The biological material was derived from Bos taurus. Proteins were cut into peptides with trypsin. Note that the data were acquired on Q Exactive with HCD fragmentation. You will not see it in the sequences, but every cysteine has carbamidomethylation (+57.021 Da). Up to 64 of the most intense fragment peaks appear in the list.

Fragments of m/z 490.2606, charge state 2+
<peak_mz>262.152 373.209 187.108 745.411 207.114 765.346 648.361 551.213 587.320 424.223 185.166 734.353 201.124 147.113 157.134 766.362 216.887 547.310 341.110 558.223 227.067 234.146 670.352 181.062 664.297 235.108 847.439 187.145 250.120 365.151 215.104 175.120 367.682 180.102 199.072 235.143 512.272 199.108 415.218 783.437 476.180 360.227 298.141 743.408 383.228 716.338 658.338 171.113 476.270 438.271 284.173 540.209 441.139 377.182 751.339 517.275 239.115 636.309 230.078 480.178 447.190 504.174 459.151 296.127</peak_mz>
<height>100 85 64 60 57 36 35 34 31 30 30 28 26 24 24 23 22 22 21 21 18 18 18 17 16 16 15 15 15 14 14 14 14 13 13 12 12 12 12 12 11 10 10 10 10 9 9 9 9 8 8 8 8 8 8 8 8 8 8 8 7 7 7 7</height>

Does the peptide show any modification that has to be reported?
No.

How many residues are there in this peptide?
The peptide has 9 residues.

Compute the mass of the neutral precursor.
From (m/z − 1.00728) × 2 we get 978.507 Da.

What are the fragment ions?
147.113 [y1] | 234.146 [y2] | 476.270 [y4] | 547.310 [y5] | 648.361 [y6] | 745.411 [y7] | 373.209 [y7^2+] | 235.108 [b2] | 207.114 [a2] | 383.228 [PTAL internal] | 415.218 [TALE internal] | 512.272 [PTALE internal]

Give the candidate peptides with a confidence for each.
#1 YAPTALESK | confident, 99%

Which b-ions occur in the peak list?
b2.

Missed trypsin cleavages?
No missed cleavages.